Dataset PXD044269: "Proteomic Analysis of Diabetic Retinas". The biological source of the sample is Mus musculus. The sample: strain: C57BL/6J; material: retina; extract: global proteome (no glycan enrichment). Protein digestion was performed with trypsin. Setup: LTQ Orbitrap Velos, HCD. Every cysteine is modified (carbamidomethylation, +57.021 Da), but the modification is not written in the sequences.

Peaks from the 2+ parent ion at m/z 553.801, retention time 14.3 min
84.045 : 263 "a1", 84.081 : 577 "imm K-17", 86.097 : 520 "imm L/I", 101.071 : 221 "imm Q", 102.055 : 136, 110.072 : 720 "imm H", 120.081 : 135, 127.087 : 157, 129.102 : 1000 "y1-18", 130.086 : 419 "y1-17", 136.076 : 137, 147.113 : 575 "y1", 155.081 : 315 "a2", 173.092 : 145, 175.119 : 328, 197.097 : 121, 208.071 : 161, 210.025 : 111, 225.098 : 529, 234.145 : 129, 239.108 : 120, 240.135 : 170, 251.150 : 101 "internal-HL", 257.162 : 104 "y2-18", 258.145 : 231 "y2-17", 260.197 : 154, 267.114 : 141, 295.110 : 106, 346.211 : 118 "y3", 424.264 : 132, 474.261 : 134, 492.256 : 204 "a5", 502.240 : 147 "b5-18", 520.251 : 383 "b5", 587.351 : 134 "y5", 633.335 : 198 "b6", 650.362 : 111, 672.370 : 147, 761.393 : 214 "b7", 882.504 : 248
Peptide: E(-18.01)AVTHLQAQK
Match confidence: 20%
Not ruled out: EAVT(-18.01)HLQAQK (20%)